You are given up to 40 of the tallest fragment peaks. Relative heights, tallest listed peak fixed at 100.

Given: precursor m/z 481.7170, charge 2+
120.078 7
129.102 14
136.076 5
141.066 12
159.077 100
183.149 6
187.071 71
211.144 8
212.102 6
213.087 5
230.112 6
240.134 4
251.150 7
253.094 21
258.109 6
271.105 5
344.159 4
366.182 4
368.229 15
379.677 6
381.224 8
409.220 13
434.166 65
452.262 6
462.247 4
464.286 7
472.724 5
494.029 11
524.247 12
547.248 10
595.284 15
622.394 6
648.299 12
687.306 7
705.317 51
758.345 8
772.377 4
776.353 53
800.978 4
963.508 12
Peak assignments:
434.166: y3
547.248: y4
648.299: y5
705.317: y6
776.353: y7
187.071: b2
258.109: b3
687.306: y6-H2O
344.159: y6-H2O++
758.345: y7-H2O
379.677: y7-H2O++
159.077: a2
230.112: a3
251.150: int IH
253.094: int HD
409.220: int GTIH
136.076: imm(Y)
Assignment: DAAGTIHDY (99%)
Formula: C41H59N11O16; Calculated mass: 961.4141 Da; Mass error: +5.5 ppm; Matched intensity: 71%; Cleavages seen: 5 of 8; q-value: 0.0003; Taxon: Homo sapiens; Observed mass: 961.419 Da; Stretches of unproven order: D1-A2, H7-Y9

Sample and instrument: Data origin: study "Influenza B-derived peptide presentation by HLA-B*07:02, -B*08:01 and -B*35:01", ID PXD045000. The sample under study is from Homo sapiens. Experimental condition: strain: C1R.B*35:01; material: B-lymphoblastoid cells; genotype: transfected with HLA-B*35:01; treatment: uninfected; extract: HLA class I peptides immunopurified with W6/32 antibody; fraction: pool 8. The analysis was done without digesting the sample with a protease. What were the spectra measured on? Q Exactive.